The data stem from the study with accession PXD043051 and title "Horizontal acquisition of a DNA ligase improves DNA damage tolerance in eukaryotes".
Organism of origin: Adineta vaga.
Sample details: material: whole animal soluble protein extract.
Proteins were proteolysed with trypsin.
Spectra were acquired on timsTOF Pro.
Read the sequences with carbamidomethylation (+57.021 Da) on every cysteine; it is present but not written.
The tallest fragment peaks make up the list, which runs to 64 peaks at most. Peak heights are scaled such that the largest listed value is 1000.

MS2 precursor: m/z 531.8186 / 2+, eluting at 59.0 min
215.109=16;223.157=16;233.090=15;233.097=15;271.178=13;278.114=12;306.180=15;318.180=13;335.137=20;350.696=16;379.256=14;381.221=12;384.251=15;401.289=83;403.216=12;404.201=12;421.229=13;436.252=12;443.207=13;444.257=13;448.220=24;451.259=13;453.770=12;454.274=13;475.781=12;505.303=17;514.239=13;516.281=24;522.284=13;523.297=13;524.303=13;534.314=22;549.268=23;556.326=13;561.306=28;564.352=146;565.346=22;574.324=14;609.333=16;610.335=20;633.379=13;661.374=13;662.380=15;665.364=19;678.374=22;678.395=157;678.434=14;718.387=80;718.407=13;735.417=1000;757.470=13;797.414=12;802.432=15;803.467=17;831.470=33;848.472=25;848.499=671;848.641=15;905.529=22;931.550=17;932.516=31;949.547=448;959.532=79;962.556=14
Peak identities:
  401.289 y(3)+
  564.352 y(4)+
  678.395 y(5)+
  735.417 y(6)+
  848.499 y(7)+
  949.547 y(8)+
  271.178 y(2)-NH3+
  661.374 y(5)-NH3+
  718.387 y(6)-NH3+
  831.470 y(7)-NH3+
  932.516 y(8)-NH3+
  278.114 int. NY
  335.137 int. GNY
  448.220 int. IGNY
Best candidate: ITIGNYLLR (near certain)
Molecular formula: C49H83N13O13 | Calculated mass: 1061.6233 Da | Error: -0.6 ppm | Residues the ladder does not order: L7-R9